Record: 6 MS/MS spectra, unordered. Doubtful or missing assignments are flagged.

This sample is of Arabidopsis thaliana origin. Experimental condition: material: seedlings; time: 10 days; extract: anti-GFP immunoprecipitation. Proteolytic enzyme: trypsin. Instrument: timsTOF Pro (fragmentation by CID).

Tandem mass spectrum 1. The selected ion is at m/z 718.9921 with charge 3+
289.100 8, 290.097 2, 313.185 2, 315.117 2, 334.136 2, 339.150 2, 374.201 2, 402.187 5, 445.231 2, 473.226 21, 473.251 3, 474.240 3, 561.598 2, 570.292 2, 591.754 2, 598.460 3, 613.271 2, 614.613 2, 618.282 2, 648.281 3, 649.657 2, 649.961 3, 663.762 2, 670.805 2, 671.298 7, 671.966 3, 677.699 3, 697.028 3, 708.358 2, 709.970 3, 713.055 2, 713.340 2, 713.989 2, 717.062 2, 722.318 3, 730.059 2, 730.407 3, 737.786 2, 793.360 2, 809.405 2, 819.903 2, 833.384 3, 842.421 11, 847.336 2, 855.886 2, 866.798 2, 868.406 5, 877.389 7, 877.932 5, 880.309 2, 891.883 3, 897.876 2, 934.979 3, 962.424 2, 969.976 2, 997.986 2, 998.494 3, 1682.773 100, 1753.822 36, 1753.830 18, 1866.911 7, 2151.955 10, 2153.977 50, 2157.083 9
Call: C[Carbamidomethyl]GALAPSGTSSGANDRGGGGYSR (90%)
Molecular formula: C84H135N31O34S
Calculated mass: 2153.9508 Da
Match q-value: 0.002
Organism: Arabidopsis thaliana
Fragment matches: 1682.77 is y18; 1753.82 is y19; 473.23 is b5; 289.10 is b3; 1866.91 is y20; 877.39 is y19^2; 402.19 is b4; 868.41 is y19-H2O^2; 833.38 is y18-NH3^2; 998.49 is y22^2 13C; 618.28 is y13-H2O^2; 809.41 is y8; 445.23 is a5; 997.99 is y22^2; 793.36 is y17^2; 670.81 is y14^2

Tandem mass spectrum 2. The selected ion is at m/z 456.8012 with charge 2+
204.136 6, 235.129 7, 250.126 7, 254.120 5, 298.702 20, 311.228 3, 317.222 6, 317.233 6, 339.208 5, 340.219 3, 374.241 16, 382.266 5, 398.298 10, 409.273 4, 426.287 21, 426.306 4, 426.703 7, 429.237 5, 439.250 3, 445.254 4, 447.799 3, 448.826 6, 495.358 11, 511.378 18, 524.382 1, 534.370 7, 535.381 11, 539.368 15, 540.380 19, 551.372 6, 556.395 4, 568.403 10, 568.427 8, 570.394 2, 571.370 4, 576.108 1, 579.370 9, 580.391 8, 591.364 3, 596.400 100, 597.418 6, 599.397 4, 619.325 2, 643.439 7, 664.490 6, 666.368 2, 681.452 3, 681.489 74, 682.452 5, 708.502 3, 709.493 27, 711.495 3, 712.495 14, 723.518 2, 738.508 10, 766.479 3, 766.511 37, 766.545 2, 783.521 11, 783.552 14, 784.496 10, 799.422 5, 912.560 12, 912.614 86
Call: no peptide assigned

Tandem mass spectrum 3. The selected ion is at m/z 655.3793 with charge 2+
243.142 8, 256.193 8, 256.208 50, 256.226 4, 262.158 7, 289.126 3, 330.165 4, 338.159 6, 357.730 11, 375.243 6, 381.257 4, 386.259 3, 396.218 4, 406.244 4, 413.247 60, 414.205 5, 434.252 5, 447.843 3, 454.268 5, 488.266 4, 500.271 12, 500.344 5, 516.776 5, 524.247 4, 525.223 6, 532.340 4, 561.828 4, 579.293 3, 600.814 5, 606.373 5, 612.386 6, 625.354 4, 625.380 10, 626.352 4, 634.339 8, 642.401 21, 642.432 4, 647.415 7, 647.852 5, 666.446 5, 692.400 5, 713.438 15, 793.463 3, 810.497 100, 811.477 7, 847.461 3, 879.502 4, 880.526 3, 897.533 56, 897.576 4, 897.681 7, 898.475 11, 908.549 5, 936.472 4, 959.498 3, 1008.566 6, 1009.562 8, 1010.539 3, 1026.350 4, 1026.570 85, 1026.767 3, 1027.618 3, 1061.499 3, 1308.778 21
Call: not identified

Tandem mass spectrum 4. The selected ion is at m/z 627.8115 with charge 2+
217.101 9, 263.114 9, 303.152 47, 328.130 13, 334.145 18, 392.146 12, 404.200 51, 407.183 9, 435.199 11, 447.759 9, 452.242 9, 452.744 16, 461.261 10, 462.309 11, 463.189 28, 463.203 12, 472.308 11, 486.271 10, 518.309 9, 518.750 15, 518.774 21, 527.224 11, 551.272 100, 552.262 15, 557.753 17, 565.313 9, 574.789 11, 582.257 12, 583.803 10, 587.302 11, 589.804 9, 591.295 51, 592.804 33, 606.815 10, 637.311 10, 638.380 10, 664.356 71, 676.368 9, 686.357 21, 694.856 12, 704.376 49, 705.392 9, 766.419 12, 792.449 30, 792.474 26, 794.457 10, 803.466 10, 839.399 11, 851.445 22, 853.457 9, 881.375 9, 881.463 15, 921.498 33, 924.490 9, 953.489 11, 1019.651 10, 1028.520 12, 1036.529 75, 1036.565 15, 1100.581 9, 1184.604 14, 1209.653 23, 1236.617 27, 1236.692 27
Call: no peptide assigned

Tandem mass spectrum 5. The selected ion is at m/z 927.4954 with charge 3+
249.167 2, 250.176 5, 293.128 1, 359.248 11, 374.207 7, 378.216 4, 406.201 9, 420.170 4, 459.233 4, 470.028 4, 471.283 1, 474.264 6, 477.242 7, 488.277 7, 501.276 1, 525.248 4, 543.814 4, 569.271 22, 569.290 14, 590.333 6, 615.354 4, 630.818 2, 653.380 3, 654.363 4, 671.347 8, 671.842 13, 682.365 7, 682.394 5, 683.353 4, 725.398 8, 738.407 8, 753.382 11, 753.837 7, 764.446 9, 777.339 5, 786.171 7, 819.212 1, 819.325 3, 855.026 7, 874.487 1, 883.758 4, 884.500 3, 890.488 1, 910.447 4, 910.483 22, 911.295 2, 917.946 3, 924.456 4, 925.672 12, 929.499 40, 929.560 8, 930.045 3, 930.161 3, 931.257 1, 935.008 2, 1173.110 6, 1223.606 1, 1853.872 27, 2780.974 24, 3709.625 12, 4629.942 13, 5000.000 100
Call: no confident match

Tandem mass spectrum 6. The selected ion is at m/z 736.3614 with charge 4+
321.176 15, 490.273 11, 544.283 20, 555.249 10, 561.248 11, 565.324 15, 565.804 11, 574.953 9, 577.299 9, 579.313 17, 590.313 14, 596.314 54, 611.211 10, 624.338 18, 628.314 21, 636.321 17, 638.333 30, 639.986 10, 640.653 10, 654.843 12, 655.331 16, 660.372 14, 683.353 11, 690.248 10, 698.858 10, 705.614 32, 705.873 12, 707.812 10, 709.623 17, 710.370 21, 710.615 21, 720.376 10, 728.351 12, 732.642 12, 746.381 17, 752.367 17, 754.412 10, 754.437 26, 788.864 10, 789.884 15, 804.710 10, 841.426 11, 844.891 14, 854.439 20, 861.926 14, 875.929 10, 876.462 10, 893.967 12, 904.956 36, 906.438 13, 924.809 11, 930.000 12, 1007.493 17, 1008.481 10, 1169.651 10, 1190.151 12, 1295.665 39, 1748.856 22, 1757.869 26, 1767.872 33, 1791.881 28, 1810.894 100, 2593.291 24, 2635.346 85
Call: no reliable match